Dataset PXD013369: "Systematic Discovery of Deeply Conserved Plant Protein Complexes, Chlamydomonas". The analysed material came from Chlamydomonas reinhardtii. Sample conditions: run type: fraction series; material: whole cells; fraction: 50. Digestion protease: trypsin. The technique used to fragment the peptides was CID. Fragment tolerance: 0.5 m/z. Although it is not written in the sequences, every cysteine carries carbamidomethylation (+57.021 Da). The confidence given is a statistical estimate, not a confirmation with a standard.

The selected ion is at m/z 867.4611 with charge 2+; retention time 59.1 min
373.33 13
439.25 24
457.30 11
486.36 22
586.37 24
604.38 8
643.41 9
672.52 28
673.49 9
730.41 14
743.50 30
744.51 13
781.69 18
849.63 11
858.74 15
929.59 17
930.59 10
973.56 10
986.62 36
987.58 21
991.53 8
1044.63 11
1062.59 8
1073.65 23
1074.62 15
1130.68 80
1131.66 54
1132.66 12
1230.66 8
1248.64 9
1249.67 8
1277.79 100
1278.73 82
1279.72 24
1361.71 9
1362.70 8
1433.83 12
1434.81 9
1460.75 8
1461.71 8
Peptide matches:
- ATGAGVFGSGWAWLVVR (prob. 99%)
Monoisotopic mass: 1732.9049 Da
Mass error: +1.6 ppm
Cleavages seen: 12 of 16
Protein: superoxide dismutase (MSD3, A8J3M8)
Position in protein: 183-199
Species: Chlamydomonas reinhardtii
Neutral mass: 1732.908 Da
Order taken from the database: A1-T2, G3-A4, G5-V6, V16-R17
Assigned peaks: [(1277.79, "y11"), (1278.73, "y11 13C"), (1130.68, "y10"), (1131.66, "y10 13C"), (986.62, "y8"), (743.50, "y6"), (672.52, "y5"), (439.25, "b6-18"), (586.37, "b7-18"), (1073.65, "y9"), (486.36, "y4"), (987.58, "y8 13C"), (781.69, "y15^2"), (929.59, "y7"), (858.74, "precursor-18^2"), (1074.62, "y9 13C"), (730.41, "b9-18"), (744.51, "y6 13C"), (373.33, "y3"), (1433.83, "y13"), (457.30, "b6"), (1044.63, "b12-18"), (930.59, "y7 13C"), (973.56, "b11-18"), (1248.64, "b13"), (1434.81, "y13 13C"), (1361.71, "b14"), (643.41, "b8-18"), (673.49, "y5 13C"), (1362.70, "b14 13C"), (1062.59, "b12"), (991.53, "b11"), (1461.71, "b15 13C"), (604.38, "b7"), (1230.66, "b13-18"), (1460.75, "b15"), (1249.67, "b13 13C")]